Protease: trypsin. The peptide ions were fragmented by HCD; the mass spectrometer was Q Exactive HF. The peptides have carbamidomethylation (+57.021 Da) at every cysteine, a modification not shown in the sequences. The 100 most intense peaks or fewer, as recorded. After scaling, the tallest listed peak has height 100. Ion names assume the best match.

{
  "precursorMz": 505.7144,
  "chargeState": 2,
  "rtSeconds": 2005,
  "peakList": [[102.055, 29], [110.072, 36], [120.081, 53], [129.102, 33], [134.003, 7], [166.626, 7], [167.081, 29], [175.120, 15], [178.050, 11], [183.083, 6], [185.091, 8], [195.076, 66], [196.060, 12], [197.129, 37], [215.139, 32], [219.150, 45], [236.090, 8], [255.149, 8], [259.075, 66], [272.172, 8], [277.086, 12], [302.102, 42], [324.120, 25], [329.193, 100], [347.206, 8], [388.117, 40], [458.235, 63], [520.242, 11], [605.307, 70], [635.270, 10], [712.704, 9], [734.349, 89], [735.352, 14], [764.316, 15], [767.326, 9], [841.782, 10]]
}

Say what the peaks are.
175.120 (y1+ +R) | 272.172 (y2+ +P) | 329.193 (y3+ +G) | 458.235 (y4+ +E) | 605.307 (y5+ +F) | 734.349 (y6+ +E) | 277.086 (b2+ +EM[Oxidation]) | 255.149 (y2-NH3+) | 259.075 (b2-H2O+) | 388.117 (b3-H2O+) | 102.055 (a1+) | 120.081 (immonium F) | 735.352 (y6+ iso1)

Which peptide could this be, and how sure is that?
EM[Oxidation]EFEGPR - confident, 99%

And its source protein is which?
Serine/threonine-protein kinase TOR (TOR, Q9FR53), residues 1328 to 1335 (other genes whose proteins hold it: 2).

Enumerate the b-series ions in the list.
b2.

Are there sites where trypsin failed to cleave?
Zero missed sites.